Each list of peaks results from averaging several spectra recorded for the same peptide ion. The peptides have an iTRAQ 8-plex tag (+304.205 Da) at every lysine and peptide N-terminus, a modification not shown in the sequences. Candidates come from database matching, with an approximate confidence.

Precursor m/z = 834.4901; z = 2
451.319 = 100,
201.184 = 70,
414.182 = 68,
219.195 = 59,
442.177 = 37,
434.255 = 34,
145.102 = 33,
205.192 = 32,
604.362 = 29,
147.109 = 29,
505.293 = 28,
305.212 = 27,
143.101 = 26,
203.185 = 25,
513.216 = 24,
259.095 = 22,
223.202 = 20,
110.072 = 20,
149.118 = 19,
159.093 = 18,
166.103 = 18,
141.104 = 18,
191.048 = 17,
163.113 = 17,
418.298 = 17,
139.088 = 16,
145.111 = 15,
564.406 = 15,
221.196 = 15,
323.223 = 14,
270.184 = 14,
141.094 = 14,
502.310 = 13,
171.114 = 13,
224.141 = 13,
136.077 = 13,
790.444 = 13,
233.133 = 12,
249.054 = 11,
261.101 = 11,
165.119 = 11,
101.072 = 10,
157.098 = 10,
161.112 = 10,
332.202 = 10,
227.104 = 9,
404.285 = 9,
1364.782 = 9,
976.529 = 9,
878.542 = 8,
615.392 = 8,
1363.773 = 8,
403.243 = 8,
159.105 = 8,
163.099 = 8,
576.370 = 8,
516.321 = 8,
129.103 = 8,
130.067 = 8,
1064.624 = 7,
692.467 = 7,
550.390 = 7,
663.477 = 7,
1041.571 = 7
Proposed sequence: EAVWWLQK
ID confidence: very strong
Other contenders: none
Mods: only the fixed ones; Matched intensity: 25%; Taxon: Escherichia coli; Residues the ladder does not order: L6-Q7
Labelled peaks:
* 101.072 = Imm-Q
* 159.093 = Imm-W
* 305.212 = whole tag
* 434.255 = b1
* 451.319 = y1
* 505.293 = b2
* 576.370 = a3
* 604.362 = b3
* 692.467 = y3
* 790.444 = b4
* 878.542 = y4
* 976.529 = b5
* 1064.624 = y5

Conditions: Material from Escherichia coli was analysed. The technique used to fragment the peptides was HCD.